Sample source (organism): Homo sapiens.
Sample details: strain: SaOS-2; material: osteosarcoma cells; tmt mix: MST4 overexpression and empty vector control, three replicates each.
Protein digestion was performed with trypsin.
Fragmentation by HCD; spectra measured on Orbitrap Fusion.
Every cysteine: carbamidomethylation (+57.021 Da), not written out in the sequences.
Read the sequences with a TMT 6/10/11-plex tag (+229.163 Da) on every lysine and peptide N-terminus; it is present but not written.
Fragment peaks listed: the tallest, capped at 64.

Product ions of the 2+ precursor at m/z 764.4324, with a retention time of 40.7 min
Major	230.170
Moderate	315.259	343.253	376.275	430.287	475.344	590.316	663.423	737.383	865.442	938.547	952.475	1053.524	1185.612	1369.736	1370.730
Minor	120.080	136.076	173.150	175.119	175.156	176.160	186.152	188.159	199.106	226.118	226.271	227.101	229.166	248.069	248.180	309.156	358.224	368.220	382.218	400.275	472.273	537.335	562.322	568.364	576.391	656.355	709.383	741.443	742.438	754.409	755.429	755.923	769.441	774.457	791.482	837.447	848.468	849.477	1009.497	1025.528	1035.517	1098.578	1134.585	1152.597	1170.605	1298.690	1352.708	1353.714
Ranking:
1. ISCFQSTVK - 0.99
PTMs: only the fixed ones | Theoretical neutral mass: 1526.8532 Da | Bond coverage: 8 of 8 | Precursor neutral mass: 1526.850 Da
Peak assignments:
120.080 → imm. F
230.170 → tag ion
248.069 → internal SC
315.259 → a1
343.253 → b1
376.275 → y1
430.287 → b2
475.344 → y2
562.322 → a3
576.391 → y3
590.316 → b3
663.423 → y4
737.383 → b4
755.429 → p-H2O++
755.923 → p-NH3++
774.457 → y5-NH3
791.482 → y5
837.447 → a5
865.442 → b5
938.547 → y6
952.475 → b6
1025.528 → a7
1035.517 → b7-H2O
1053.524 → b7
1098.578 → y7
1134.585 → b8-H2O
1152.597 → b8
1185.612 → y8